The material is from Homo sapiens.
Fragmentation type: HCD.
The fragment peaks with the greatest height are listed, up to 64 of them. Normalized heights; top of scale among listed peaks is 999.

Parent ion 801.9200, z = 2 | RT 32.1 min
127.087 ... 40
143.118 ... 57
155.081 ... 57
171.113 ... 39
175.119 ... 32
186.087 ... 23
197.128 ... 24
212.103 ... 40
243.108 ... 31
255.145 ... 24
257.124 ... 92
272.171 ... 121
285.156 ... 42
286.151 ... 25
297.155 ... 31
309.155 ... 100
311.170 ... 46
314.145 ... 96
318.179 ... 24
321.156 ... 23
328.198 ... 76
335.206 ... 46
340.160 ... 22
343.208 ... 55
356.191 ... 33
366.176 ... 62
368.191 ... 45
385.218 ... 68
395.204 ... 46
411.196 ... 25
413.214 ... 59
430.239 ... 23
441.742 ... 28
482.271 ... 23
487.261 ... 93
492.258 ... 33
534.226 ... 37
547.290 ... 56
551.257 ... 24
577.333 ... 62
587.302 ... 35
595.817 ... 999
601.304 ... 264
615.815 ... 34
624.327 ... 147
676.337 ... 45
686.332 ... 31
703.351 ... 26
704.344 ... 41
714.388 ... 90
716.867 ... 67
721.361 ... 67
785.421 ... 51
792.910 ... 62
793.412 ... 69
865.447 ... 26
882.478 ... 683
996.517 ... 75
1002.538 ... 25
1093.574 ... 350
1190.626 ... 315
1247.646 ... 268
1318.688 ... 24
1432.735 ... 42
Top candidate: AVGGAGPPNPAINGSAPR (prob. 99%)
PTMs: none
Molecular formula: C68H111N23O22
Calculated mass: 1601.8274 Da
Bond coverage: 15 of 17
From protein: SHC-transforming protein 1 (SHC1, P29353)
Taxon: Homo sapiens
Neutral mass: 1601.825 Da
Peak labels: internal GP-28 127.087 | a(2) 143.118 | internal GP 155.081 | b(2) 171.113 | y(1) 175.119 | internal GGA 186.087 | internal PN 212.103 | internal GGAG 243.108 | y(2)-17 255.145 | y(2) 272.171 | b(4) 285.156 | internal PPN 309.155 | a(5) 328.198 | y(3) 343.208 | b(5) 356.191 | internal GPPN 366.176 | a(6) 385.218 | b(6)-18 395.204 | b(6) 413.214 | y(4) 430.239 | y(9)^2 441.742 | y(5) 487.261 | b(7)-18 492.258 | y(11)^2 547.290 | y(12)-17^2 587.302 | y(12)^2 595.817 | y(6) 601.304 | y(13)-17^2 615.815 | y(13)^2 624.327 | b(9)-18 703.351 | y(7) 714.388 | y(16)^2 716.867 | b(9) 721.361 | y(8) 785.421 | parent-18^2 792.910 | parent-17^2 793.412 | y(9)-17 865.447 | y(9) 882.478 | y(10) 996.517 | b(12) 1002.538 | y(11) 1093.574 | y(12) 1190.626 | y(13) 1247.646 | y(14) 1318.688 | y(16) 1432.735